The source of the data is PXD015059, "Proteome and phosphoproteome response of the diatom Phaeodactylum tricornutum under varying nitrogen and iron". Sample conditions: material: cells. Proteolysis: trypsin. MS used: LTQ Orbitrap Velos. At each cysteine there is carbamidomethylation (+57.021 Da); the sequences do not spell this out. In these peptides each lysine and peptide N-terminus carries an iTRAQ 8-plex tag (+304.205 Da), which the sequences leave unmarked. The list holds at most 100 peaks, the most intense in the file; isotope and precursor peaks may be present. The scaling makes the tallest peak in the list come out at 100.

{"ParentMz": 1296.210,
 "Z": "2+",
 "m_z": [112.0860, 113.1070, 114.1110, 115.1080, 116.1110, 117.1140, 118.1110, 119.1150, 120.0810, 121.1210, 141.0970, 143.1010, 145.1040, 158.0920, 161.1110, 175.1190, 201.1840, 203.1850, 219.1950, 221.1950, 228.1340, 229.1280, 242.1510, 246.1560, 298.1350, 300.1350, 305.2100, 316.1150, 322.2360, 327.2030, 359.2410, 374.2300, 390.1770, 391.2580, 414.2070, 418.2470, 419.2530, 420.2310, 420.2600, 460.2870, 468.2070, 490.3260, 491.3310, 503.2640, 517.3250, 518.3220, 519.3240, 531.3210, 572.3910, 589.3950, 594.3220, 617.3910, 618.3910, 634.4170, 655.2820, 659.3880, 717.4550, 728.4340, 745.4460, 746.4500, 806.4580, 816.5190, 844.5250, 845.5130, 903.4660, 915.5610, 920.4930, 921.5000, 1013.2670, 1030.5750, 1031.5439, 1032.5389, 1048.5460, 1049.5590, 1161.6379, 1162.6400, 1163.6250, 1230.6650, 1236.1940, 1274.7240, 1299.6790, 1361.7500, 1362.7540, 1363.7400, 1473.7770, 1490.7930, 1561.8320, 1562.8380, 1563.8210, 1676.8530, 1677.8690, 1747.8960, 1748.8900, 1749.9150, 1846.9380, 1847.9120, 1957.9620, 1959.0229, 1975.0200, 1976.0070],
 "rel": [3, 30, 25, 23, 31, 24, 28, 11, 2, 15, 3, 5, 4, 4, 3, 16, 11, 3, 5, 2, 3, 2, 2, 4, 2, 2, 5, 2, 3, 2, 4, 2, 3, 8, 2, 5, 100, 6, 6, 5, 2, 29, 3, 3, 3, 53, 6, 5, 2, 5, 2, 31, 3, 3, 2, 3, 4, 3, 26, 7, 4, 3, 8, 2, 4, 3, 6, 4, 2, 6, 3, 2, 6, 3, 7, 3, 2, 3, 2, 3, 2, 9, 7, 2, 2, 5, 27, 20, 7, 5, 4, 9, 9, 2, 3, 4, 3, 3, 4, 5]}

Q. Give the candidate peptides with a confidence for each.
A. NVVQVADAESILQNFQATLAR (confidence 99%)

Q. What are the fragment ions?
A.
112.0860 → R-NH3 immonium
113.1070 → tag reporter
114.1110 → tag reporter
115.1080 → tag reporter
116.1110 → tag reporter
117.1140 → tag reporter
118.1110 → tag reporter
119.1150 → tag reporter
121.1210 → tag reporter
158.0920 → y1-NH3
175.1190 → y1
228.1340 → int. VQ
229.1280 → y2-NH3
242.1510 → int. LQ
246.1560 → y2
305.2100 → intact tag
316.1150 → int. DAE
327.2030 → int. VVQ
359.2410 → y3
390.1770 → int. QNF
391.2580 → a1
419.2530 → b1
420.2600 → b1 13C
460.2870 → y4
490.3260 → a2
491.3310 → a2 13C
503.2640 → int. LQNF
518.3220 → b2
519.3240 → b2 13C
531.3210 → y5
589.3950 → a3
617.3910 → b3
618.3910 → b3 13C
659.3880 → y6
717.4550 → a4
728.4340 → b4-NH3
745.4460 → b4
746.4500 → b4 13C
806.4580 → y7
816.5190 → a5
844.5250 → b5
903.4660 → y8-NH3
915.5610 → b6
920.4930 → y8
921.5000 → y8 13C
1030.5750 → b7
1031.5439 → y9-NH3
1032.5389 → y9-NH3 13C
1048.5460 → y9
1161.6379 → y10
1162.6400 → y10 13C
1230.6650 → b9
1274.7240 → y11
1299.6790 → b10-H2O
1361.7500 → y12
1362.7540 → y12 13C
1473.7770 → y13-NH3
1490.7930 → y13
1561.8320 → y14
1562.8380 → y14 13C
1676.8530 → y15
1677.8690 → y15 13C
1747.8960 → y16
1748.8900 → y16 13C
1846.9380 → y17
1957.9620 → y18-NH3
1975.0200 → y18
1976.0070 → y18 13C

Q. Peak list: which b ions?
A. b1, b2, b3, b4, b5, b6, b7 and b9.